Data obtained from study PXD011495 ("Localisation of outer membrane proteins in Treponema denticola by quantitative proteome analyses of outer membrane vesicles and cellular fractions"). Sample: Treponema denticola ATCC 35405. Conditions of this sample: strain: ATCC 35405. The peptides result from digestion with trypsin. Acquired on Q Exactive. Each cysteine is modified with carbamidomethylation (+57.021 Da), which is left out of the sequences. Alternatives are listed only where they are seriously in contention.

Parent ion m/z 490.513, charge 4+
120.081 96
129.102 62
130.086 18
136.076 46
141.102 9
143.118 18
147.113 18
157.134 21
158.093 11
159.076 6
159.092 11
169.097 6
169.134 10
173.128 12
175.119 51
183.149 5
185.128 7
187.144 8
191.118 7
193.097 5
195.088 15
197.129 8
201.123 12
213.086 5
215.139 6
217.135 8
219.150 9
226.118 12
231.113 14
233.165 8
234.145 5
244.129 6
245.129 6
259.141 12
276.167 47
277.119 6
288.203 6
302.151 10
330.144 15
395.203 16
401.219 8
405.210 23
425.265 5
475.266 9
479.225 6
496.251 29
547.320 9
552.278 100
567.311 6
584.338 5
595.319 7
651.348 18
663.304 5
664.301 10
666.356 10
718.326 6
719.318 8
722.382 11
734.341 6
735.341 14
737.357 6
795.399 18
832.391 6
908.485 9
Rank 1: ALGHTGGTLDKLEAVTGYR
Assignment confidence: 0.90
Modifications: none; Molecular formula: C85H139N25O28; Theoretical neutral mass: 1958.0221 Da; Explained intensity: 24%; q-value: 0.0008; Protein: thymidine phosphorylase (pdp, Q73KM6); Residues: 118-136; Organism: Treponema denticola; Neutral mass: 1958.023 Da; Order not shown by the fragments: A1-L2, G3-K11, G17-Y18
Fragment ions:
| m/z | ion |
|---|---|
| 175.119 | y1 |
| 136.076 | Imm-Y |
| 496.251 | y4 |
| 157.134 | a2 |
| 795.399 | y7 |
| 395.203 | y3 |
| 158.093 | y1-NH3 |
| 666.356 | y6 |
| 908.485 | y8 |
| 595.319 | y5 |
| 185.128 | b2 |
| 479.225 | y4-NH3 |